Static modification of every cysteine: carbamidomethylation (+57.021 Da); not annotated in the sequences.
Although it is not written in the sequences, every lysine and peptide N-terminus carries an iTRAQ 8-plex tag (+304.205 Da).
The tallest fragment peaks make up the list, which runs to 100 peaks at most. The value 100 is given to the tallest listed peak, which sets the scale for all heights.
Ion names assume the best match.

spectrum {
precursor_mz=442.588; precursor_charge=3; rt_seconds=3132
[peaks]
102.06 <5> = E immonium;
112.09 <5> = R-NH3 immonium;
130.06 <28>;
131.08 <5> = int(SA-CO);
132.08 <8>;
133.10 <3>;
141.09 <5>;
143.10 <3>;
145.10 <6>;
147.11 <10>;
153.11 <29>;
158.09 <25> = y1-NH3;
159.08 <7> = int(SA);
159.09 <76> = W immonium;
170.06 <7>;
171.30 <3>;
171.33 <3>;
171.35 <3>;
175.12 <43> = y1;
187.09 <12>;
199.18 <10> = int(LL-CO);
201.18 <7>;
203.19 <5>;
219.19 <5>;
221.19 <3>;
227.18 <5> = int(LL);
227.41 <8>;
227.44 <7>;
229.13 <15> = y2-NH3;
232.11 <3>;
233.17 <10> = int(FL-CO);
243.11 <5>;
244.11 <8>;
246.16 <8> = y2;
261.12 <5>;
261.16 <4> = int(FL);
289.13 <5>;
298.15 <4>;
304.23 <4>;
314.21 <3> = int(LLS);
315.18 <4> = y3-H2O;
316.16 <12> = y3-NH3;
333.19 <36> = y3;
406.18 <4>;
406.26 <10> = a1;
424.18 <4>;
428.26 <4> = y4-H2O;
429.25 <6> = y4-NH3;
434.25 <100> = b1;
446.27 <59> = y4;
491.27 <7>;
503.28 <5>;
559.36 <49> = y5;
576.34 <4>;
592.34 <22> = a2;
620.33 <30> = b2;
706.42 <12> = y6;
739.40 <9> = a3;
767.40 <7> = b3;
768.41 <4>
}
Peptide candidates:
- EWFLLSAR (0.99)
PTMs: only the fixed ones | Chemical formula: C56[13C]7H96N15[15N]O15 | Calculated monoisotopic mass: 1324.7446 Da | Explained intensity: 73% | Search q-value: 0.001 | Neutral mass: 1324.742 Da | Order taken from the database: none

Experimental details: The sample originates from Capra hircus. Sample details: strain: Anhui white goat; material: ovary; itraq mix: prepubertal and pubertal ovaries. The digestion used trypsin. Measurements were performed with Q Exactive HF as the instrument.